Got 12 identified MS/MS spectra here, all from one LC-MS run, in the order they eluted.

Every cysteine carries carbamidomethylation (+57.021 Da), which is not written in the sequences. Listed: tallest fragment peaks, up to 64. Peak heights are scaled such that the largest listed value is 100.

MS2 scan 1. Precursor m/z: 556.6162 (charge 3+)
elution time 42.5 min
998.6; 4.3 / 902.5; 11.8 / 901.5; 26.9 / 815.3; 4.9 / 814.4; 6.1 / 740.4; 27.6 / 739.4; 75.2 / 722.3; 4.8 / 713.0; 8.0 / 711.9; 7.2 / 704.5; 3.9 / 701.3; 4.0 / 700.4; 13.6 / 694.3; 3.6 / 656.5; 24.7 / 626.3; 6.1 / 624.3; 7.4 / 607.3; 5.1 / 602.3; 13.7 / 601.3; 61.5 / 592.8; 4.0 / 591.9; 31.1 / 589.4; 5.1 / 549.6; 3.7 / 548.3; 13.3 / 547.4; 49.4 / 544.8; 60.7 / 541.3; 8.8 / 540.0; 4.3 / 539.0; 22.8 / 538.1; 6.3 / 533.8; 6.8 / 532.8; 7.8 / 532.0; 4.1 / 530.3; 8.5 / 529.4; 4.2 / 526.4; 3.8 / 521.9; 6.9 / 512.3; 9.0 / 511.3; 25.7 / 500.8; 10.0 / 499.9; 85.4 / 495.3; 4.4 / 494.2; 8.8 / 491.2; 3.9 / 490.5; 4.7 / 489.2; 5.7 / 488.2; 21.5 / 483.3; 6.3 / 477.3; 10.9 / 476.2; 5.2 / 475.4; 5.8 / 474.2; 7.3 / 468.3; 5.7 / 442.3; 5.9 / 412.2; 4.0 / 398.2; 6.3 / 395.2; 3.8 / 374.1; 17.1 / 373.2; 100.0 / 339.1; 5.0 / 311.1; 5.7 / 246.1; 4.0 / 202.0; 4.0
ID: ENIETQTHQLIDAR
Probability: 90%
PTMs: none; Elemental formula: C69H114N22O26; Calculated mass: 1666.8275 Da; Error: -0.4 ppm; Explained intensity: 11%; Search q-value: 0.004; Order not shown by the fragments: E1-N2, T5-L10, I11-D12, A13-R14
Fragment ions: 246.1 [y2], 339.1 [b3-H2O], 474.2 [y4], 477.3 [b8^2 or y8^2], 541.3 [y9^2 or b9^2], 591.9 [y10^2], 656.5 [y11^2], 711.9 [b12^2], 713.0 [y12^2]

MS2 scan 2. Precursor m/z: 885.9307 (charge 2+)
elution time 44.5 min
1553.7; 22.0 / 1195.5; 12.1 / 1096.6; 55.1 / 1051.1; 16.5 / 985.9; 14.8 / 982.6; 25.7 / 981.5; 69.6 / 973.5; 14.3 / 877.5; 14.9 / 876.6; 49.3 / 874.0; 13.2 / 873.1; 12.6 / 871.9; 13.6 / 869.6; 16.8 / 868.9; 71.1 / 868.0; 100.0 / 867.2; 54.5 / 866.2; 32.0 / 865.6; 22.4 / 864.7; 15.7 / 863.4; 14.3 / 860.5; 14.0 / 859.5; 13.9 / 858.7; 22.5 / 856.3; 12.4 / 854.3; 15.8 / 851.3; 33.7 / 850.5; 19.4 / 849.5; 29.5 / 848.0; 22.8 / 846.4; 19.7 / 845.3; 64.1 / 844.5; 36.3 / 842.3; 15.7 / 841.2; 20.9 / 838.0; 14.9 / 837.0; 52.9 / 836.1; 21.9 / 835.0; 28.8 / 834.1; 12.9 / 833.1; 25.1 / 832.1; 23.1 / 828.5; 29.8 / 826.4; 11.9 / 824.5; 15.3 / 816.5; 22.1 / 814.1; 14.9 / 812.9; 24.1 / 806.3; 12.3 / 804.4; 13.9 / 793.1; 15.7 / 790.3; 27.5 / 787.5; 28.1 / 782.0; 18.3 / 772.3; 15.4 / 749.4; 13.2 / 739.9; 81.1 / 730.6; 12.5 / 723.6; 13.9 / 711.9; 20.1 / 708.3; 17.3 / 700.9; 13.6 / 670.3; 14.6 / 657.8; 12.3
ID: YEGPEVDPTIVTHDAK
Probability: 99%
PTMs: none; Elemental formula: C78H119N19O28; Calculated mass: 1769.8472 Da; Error: -0.2 ppm; Explained intensity: 23%; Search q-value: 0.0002; Order not shown by the fragments: Y1-E2, G3-E5, P8-I10, V11-D14, A15-K16
Fragment ions: 670.3 [y6], 739.9 [y14^2], 772.3 [b7-H2O], 790.3 [b7], 876.6 [parent-H2O^2], 981.5 [y9], 982.6 [y9 M+1], 1096.6 [y10], 1195.5 [y11], 1553.7 [b14]

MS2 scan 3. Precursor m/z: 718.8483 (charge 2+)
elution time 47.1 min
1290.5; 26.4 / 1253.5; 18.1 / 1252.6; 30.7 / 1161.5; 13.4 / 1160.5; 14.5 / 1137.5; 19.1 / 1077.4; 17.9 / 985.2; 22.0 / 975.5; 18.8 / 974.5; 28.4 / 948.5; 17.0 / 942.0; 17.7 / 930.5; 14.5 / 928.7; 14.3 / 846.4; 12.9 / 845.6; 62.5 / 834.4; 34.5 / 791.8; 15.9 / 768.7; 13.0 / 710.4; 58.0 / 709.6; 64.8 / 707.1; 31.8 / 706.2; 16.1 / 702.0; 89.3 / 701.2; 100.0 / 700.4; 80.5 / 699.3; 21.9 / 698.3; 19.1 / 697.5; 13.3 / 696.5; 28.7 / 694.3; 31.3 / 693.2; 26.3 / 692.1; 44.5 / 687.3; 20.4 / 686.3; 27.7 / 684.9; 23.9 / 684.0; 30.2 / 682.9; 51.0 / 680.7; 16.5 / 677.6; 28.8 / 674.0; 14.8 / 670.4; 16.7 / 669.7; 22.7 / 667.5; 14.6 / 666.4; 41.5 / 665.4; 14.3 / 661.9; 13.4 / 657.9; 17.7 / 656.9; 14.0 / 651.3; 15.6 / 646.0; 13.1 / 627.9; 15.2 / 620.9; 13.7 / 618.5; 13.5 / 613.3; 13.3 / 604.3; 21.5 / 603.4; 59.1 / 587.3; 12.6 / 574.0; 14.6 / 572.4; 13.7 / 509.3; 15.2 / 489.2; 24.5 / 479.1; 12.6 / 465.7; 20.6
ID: ALDYEELNENVK
Probability: 99%
PTMs: none; Elemental formula: C62H97N15O24; Calculated mass: 1435.6831 Da; Error: -0.7 ppm; Explained intensity: 28%; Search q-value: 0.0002; Order not shown by the fragments: A1-L2, E6-L7, N10-V11
Fragment ions: 489.2 [y4], 603.4 [y5], 604.3 [y5 M+1], 709.6 [parent-H2O^2], 834.4 [b7], 845.6 [y7], 846.4 [y7 M+1], 930.5 [b8-H2O], 948.5 [b8], 974.5 [y8], 975.5 [y8 M+1], 1077.4 [b9], 1137.5 [y9], 1252.6 [y10], 1253.5 [y10 M+1], 1290.5 [b11]

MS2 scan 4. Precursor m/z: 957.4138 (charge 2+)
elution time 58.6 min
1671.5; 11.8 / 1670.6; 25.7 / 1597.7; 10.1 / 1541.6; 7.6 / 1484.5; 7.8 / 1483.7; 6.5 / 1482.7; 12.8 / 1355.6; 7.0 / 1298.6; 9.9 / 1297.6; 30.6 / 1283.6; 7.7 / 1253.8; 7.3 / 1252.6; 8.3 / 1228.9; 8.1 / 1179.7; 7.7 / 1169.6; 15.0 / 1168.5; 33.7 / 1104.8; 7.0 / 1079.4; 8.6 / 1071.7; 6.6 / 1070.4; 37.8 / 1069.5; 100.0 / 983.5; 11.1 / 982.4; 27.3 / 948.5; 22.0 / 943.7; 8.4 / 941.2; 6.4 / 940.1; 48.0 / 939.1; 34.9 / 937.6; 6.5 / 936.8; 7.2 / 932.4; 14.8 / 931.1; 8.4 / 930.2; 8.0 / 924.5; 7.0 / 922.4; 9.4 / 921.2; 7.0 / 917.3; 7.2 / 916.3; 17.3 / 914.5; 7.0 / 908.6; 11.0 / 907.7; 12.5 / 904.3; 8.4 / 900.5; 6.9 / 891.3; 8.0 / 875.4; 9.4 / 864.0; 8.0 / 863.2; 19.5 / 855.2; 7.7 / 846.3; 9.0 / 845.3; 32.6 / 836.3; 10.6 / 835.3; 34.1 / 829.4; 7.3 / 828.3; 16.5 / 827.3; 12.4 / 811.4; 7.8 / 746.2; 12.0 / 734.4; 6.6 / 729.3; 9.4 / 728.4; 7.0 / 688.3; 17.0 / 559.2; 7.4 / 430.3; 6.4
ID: GMQDGQEVSFFEEGEPK
Probability: 99%
PTMs: none; Elemental formula: C82H120N20O31S; Calculated mass: 1912.8149 Da; Error: -1.0 ppm; Explained intensity: 66%; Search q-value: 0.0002; Order not shown by the fragments: G1-M2, G5-Q6, P16-K17
Fragment ions: 430.3 [y4], 559.2 [y5], 688.3 [y6], 729.3 [b7-NH3], 746.2 [b7], 827.3 [b8-H2O], 828.3 [b8-NH3], 829.4 [b8-NH3 M+1], 835.3 [y7], 836.3 [y7 M+1], 845.3 [b8], 846.3 [b8 M+1], 863.2 [y15^2], 904.3 [a9], 914.5 [b9-H2O], 932.4 [b9], 948.5 [parent-H2O^2], 982.4 [y8], 983.5 [y8 M+1], 1069.5 [y9], 1070.4 [y9 M+1], 1079.4 [b10], 1168.5 [y10], 1169.6 [y10 M+1], 1297.6 [y11], 1298.6 [y11 M+1], 1355.6 [b12], 1482.7 [y13], 1483.7 [y13 M+1], 1484.5 [b13], 1541.6 [b14], 1597.7 [y14], 1670.6 [b15], 1671.5 [b15 M+1]

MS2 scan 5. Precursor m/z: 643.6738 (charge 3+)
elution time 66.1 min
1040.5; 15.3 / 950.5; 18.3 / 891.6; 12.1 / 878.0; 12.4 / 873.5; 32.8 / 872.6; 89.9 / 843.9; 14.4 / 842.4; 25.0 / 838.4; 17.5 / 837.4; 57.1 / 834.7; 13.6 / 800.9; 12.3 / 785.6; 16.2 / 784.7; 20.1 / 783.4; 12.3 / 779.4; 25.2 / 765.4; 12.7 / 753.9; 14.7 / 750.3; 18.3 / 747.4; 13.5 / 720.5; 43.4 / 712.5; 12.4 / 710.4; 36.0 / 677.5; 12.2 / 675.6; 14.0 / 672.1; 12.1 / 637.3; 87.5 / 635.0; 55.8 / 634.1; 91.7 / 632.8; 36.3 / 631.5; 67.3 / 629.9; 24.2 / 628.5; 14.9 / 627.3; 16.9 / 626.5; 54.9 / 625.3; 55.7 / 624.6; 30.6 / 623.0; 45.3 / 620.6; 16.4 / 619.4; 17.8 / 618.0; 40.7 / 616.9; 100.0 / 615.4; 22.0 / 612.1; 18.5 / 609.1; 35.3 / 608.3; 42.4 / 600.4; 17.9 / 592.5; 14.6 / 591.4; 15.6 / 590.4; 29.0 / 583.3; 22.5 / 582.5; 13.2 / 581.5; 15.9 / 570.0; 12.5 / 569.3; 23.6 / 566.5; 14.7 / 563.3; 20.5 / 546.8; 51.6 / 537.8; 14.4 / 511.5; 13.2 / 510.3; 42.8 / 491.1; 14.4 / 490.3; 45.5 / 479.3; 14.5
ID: GQKPVPGTDVISLFEDAR
Probability: 99%
PTMs: none; Elemental formula: C85H137N23O28; Calculated mass: 1928.0003 Da; Error: -0.4 ppm; Explained intensity: 32%; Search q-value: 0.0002; Order not shown by the fragments: G1-Q2, K3-V5, P6-T8, D9-V10, E15-D16
Fragment ions: 490.3 [y4 or b10^2], 510.3 [b5], 546.8 [b11^2], 590.4 [b12^2 or b6-NH3], 637.3 [y5], 710.4 [y13^2], 720.5 [b14^2], 747.4 [b8-H2O], 750.3 [y6], 765.4 [b8], 837.4 [y7], 838.4 [y7 M+1], 842.4 [b16^2], 872.6 [y16^2], 878.0 [b17^2], 950.5 [y8]

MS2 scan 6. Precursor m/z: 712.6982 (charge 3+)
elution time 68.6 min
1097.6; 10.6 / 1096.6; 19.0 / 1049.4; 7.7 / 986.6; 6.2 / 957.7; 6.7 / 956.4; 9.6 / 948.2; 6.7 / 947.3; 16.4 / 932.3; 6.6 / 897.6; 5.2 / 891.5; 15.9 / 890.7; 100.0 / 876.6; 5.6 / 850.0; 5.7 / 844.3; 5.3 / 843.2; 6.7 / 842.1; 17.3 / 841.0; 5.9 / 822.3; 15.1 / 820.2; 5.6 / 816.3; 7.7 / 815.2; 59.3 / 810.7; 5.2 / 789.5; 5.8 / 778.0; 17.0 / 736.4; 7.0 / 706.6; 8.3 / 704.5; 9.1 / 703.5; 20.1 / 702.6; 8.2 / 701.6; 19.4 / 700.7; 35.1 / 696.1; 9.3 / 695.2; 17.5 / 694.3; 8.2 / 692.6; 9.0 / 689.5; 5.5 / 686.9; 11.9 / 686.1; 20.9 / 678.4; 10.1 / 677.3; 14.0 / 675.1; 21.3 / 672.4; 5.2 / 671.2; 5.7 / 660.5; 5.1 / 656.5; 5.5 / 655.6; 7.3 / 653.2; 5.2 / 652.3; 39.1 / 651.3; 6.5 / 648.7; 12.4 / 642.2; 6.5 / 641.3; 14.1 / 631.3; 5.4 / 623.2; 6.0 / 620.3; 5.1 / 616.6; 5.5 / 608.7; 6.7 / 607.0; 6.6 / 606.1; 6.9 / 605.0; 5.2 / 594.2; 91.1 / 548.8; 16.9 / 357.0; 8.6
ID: QDLPGALDDAAITESLELHK
Probability: 90%
PTMs: none; Elemental formula: C92H150N24O34; Calculated mass: 2135.0746 Da; Error: -0.9 ppm; Explained intensity: 36%; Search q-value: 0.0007; Order not shown by the fragments: Q1-D2, G5-A6, D8-I12, E14-K20
Fragment ions: 357.0 [b3], 594.2 [y17^3], 641.3 [b13^2], 677.3 [b7-H2O], 695.2 [b7], 696.1 [b7 M+1], 778.0 [y14^2], 842.1 [y16^2], 890.7 [y17^2], 947.3 [y18^2], 956.4 [y8]

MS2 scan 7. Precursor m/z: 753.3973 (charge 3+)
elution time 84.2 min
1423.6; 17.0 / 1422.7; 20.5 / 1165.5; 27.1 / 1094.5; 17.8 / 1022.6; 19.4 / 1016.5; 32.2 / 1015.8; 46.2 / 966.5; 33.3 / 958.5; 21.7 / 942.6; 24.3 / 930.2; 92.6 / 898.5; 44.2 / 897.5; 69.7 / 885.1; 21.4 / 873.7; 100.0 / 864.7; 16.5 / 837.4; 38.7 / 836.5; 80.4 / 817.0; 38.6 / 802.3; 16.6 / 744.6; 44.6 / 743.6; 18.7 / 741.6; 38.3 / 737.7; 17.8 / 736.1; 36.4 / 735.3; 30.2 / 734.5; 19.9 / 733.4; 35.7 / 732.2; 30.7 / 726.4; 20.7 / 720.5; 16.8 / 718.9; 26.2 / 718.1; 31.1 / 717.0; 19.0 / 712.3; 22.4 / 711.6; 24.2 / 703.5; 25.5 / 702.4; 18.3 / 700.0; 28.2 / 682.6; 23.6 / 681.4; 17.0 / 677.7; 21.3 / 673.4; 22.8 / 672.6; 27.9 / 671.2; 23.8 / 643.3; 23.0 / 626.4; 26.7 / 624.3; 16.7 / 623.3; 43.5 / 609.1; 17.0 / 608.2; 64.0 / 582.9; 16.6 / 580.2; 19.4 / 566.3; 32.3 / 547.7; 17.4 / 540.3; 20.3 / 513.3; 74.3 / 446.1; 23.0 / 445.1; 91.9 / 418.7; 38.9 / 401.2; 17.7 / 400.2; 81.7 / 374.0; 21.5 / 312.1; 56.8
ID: FNDFVGSLDVAAGEPLLLPQR
Probability: 90%
PTMs: none; Elemental formula: C103H160N26O31; Calculated mass: 2257.1743 Da; Error: -1.9 ppm; Explained intensity: 39%; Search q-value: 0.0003; Order not shown by the fragments: F1-V5, G6-V10, G13-E14, P15-L16, P19-R21
Fragment ions: 400.2 [y3], 401.2 [y3 M+1], 418.7 [y7^2], 513.3 [y4], 547.7 [b10^2 or y10^2], 582.9 [y11^2], 623.3 [b5], 624.3 [b5 M+1], 626.4 [y5], 711.6 [b14^2], 817.0 [b16^2], 836.5 [y7], 837.4 [y7 M+1], 864.7 [b17-H2O^2], 873.7 [b17^2], 930.2 [b18^2], 1022.6 [y9], 1094.5 [b10], 1165.5 [b11], 1422.7 [b14], 1423.6 [b14 M+1]

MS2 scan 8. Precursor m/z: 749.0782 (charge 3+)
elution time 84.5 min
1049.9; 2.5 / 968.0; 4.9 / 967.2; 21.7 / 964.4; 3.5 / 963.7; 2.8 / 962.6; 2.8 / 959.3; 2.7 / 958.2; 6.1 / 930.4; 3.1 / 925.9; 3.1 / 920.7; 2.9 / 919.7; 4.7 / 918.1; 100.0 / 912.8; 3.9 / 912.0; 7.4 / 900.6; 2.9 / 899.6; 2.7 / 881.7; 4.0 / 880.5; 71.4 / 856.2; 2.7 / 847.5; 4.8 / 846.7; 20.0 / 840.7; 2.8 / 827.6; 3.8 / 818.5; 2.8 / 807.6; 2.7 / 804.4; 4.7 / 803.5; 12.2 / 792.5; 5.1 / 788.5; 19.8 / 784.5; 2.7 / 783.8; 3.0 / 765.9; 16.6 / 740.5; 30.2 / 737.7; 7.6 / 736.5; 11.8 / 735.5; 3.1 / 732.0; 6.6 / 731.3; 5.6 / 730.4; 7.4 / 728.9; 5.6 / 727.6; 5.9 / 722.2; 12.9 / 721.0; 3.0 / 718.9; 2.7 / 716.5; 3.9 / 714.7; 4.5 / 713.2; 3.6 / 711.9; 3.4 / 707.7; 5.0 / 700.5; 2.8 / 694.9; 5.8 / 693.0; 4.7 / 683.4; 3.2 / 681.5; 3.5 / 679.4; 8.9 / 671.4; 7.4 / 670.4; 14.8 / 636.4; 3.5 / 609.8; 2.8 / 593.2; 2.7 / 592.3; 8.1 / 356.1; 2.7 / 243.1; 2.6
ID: ALQPFLPIFQQGLISGSAETK
Probability: 90%
PTMs: none; Elemental formula: C104H165N25O30; Calculated mass: 2244.2154 Da; Error: -1.2 ppm; Explained intensity: 49%; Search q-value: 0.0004; Order not shown by the fragments: A1-Q3, F5-L6, P7-I8, F9-Q11, G12-L13, G16-S17, A18-K21
Fragment ions: 592.3 [y6], 593.2 [y6 M+1], 670.4 [b6], 671.4 [b6 M+1], 679.4 [y7], 683.4 [y13^2], 788.5 [y15^2], 792.5 [y8], 880.5 [b8], 899.6 [b17^2], 918.1 [y17^2], 962.6 [y10], 967.2 [y18^2]

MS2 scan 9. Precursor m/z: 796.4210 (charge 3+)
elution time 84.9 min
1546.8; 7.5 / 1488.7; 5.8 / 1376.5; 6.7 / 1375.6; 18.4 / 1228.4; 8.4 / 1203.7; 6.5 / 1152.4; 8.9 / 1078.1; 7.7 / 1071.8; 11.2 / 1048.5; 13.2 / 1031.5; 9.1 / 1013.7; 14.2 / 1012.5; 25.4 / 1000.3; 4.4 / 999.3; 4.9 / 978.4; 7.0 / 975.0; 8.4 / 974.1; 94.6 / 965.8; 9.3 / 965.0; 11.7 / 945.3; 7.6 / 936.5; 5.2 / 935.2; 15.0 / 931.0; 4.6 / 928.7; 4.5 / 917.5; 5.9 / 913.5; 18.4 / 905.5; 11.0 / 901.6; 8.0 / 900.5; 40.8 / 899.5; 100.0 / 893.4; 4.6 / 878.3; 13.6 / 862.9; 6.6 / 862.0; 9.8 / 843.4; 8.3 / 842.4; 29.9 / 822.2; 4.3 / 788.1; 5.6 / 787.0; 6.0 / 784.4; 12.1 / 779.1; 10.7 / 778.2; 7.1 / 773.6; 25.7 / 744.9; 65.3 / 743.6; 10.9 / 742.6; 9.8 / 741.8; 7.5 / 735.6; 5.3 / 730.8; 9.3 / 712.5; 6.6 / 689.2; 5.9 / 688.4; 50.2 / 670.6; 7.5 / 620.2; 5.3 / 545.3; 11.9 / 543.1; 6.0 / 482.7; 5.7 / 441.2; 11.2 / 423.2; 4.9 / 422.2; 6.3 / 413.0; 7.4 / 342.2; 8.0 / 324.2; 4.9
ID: EIVVPQFEDGNFIGPTVLADVK
Probability: 90%
PTMs: none; Elemental formula: C110H171N25O34; Calculated mass: 2386.2420 Da; Error: -0.4 ppm; Explained intensity: 63%; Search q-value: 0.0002; Order not shown by the fragments: E1-V3, P5-N11, P15-V17, A19-D20, V21-K22
Fragment ions: 324.2 [b3-H2O], 342.2 [b3], 441.2 [b4], 545.3 [y5], 688.4 [b12^2], 744.9 [b13^2], 773.6 [b14^2], 779.1 [y15-H2O^2], 842.4 [y8], 843.4 [y8 M+1], 899.5 [y9], 900.5 [y9 M+1], 965.0 [y18-H2O^2], 974.1 [y18^2], 978.4 [b18^2], 1012.5 [y10], 1013.7 [y10 M+1], 1071.8 [b20^2], 1228.4 [b11], 1375.6 [b12], 1376.5 [b12 M+1], 1488.7 [b13]

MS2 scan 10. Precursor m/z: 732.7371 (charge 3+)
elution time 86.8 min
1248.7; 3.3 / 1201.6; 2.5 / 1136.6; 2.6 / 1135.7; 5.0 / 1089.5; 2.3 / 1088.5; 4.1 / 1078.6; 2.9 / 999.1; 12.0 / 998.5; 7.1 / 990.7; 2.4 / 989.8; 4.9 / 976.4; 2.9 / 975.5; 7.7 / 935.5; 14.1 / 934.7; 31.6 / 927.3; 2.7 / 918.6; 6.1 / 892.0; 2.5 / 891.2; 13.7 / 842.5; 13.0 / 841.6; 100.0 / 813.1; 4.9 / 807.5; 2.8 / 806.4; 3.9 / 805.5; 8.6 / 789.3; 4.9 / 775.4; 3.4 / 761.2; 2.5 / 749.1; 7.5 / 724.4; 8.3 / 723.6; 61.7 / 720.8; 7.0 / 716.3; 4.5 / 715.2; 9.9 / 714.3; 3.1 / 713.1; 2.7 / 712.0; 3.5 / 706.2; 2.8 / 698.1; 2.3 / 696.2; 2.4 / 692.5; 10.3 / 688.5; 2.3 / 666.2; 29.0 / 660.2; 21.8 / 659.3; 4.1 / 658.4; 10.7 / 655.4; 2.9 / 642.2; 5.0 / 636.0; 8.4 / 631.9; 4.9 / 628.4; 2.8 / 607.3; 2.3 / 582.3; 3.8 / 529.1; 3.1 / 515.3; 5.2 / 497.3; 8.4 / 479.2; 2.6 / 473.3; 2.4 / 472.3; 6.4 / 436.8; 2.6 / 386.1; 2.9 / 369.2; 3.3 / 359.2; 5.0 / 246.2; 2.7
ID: SLQSVGQIIGEVLRPLDSER
Probability: 99%
PTMs: none; Elemental formula: C94H162N28O32; Calculated mass: 2195.1910 Da; Error: -0.7 ppm; Explained intensity: 46%; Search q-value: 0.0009; Order not shown by the fragments: S1-L2, E11-R20
Fragment ions: 497.3 [b5-H2O], 515.3 [b5], 607.3 [y10^2], 636.0 [y11^2], 660.2 [y18-H2O^3], 666.2 [y18^3], 692.5 [y12^2], 749.1 [y13^2], 813.1 [y14^2], 841.6 [y15^2], 891.2 [y16^2], 934.7 [y17^2], 998.5 [y18^2]

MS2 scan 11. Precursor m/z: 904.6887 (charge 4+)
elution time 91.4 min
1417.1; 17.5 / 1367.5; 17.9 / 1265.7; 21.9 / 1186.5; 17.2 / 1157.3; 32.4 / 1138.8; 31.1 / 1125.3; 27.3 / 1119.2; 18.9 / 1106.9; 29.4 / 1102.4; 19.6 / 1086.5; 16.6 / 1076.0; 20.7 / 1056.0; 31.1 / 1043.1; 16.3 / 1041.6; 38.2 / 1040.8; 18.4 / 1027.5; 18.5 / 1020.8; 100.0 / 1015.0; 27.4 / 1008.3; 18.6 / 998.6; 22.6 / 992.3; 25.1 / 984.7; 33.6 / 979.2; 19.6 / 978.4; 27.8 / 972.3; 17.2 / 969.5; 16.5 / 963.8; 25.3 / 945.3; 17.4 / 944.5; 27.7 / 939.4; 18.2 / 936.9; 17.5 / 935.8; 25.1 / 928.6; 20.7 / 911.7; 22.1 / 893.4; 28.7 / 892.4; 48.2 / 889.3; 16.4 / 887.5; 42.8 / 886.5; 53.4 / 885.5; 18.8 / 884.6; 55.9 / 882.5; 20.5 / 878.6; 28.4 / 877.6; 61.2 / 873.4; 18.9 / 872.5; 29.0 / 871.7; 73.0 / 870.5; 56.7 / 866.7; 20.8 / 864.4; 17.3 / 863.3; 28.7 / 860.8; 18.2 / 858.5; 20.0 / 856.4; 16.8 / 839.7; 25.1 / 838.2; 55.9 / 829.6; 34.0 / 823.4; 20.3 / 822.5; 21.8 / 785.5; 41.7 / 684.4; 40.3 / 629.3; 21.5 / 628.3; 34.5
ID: IEMYSPAFYAACTAGGIASCGLTHMAVTPLDLVK
Probability: 90%
PTMs: only the fixed ones; Elemental formula: C160H251N39O48S4; Calculated mass: 3614.7282 Da; Error: -0.7 ppm; Explained intensity: 29%; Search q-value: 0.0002; Order not shown by the fragments: I1-F8, I17-A18, S19-H24, M25-A26, P29-K34
Fragment ions: 684.4 [y6], 785.5 [y7], 871.7 [y16^2], 884.6 [y8], 885.5 [y8 M+1], 939.4 [b8], 963.8 [y18^2], 992.3 [y19^2], 1020.8 [y20^2], 1056.0 [y21^2], 1086.5 [y10], 1102.4 [b9], 1106.9 [y22^2], 1186.5 [y23^2], 1265.7 [b24^2]

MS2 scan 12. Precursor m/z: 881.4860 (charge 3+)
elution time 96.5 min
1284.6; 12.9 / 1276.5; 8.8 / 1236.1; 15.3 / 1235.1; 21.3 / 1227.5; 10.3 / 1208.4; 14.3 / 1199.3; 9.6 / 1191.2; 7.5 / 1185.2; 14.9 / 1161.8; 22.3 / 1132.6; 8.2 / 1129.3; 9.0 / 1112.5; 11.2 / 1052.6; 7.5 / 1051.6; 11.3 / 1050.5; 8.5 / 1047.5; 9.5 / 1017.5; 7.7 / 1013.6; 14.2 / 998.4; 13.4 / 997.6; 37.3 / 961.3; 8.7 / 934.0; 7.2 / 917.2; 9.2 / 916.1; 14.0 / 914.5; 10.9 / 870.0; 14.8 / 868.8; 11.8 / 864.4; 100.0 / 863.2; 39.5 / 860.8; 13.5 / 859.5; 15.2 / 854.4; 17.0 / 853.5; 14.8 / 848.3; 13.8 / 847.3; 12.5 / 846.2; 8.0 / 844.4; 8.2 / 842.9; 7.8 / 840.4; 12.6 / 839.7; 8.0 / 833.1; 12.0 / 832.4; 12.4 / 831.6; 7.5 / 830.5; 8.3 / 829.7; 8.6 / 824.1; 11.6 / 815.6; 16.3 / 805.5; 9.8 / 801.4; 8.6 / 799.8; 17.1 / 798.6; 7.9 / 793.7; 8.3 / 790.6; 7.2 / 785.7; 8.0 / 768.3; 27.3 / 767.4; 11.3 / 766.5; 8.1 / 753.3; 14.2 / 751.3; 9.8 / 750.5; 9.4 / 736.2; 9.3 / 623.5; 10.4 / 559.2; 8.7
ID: LNPLSYLLVDGVLIDGDASQTAIVR
Probability: 90%
PTMs: none; Elemental formula: C118H196N30O38; Calculated mass: 2641.4327 Da; Error: +1.3 ppm; Explained intensity: 15%; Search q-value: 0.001; Order not shown by the fragments: L1-N2, P3-L7, D10-V12, G16-Q20, T21-I23, V24-R25
Fragment ions: 559.2 [y5], 623.5 [y12^2], 801.4 [b7], 815.6 [y16^2], 914.5 [b8], 1013.6 [b9], 1017.5 [y10], 1132.6 [y11], 1185.2 [b23^2], 1208.4 [y23^2], 1284.6 [b12]

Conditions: The digestion used trypsin. Fragmentation | CID. Expect fragment mass errors of up to 0.5 m/z.